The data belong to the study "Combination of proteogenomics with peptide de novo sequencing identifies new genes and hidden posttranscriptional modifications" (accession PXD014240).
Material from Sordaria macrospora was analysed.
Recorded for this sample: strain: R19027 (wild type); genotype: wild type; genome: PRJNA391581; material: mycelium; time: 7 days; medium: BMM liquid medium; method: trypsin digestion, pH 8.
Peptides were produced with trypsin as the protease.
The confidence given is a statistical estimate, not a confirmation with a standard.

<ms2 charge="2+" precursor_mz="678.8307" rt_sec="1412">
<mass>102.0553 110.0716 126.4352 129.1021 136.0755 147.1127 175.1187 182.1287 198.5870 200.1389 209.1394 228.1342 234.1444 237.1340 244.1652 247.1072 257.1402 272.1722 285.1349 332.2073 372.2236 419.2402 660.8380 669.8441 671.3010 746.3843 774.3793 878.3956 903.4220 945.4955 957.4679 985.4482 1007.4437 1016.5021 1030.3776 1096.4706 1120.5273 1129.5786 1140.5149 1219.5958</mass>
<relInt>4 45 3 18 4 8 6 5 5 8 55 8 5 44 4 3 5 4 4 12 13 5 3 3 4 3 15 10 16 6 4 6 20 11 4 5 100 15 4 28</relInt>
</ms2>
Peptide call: HVLENSEEFPR, very strong
PTMs: none | Elemental formula: C59H89N17O20 | Calculated mass: 1355.6470 Da | Precursor error: -0.1 ppm | Share of listed intensity explained: 64% | Bonds covered: 7 of 10 | Protein match: F-box domain-containing protein (SMACR_01840, A0A8S9A786) | Protein's organism: Sordaria macrospora | Precursor neutral mass: 1355.647 Da
Explained peaks:
y(1) 175.12
y(2) 272.17
y(3) 419.24
y(7) 878.40
y(8) 1007.44
y(9) 1120.53
y(10) 1219.60
b(2) 237.13
b(3)-18 332.21
a(2) 209.14
immonium E 102.06
immonium H 110.07